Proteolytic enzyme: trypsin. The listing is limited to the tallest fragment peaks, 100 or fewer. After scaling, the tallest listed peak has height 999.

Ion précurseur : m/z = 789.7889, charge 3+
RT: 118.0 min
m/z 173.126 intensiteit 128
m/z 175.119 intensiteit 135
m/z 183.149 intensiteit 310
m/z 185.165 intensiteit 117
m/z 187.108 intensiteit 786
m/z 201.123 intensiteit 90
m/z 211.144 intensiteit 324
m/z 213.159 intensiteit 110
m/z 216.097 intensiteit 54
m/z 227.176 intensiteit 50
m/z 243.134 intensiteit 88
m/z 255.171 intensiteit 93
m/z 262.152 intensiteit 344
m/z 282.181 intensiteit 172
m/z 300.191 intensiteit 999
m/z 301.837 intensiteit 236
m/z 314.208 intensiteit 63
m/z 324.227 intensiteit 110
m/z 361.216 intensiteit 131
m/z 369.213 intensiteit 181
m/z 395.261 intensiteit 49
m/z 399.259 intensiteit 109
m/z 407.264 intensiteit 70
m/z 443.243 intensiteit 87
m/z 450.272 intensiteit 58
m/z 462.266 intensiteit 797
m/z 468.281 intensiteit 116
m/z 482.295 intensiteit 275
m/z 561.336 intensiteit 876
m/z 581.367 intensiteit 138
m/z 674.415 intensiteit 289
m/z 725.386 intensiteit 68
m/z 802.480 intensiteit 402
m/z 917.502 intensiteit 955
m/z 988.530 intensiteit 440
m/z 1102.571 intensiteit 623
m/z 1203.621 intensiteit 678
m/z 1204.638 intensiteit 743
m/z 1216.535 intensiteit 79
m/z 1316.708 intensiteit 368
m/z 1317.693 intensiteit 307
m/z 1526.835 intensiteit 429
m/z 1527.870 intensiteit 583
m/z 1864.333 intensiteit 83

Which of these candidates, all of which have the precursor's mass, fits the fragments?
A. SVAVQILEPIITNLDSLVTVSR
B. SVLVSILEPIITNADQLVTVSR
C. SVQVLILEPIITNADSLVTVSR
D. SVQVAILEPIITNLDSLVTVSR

Selected: B, SVLVSILEPIITNADQLVTVSR. For the b and y ions, the match counts are 9 for A, 16 for B, 7 for C and 9 for D.

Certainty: 99%
Explained peaks: internal SI-28 at 173.126, y1 at 175.119, internal PI-28 at 183.149, internal VL-28 at 185.165, b2 at 187.108, internal SI at 201.123, internal PI at 211.144, internal VL at 213.159, internal TN at 216.097, internal IL at 227.176, internal LE at 243.134, y2 at 262.152, b3-18 at 282.181, b3 at 300.191, internal SIL at 314.208, internal PII at 324.227, y3 at 361.216, b4 at 399.259, y4 at 462.266, b5-18 at 468.281, y5 at 561.336, b6-18 at 581.367, y6 at 674.415, y7 at 802.480, y8 at 917.502, y9 at 988.530, y10 at 1102.571, y11 at 1203.621, y12 at 1316.708, y14 at 1526.835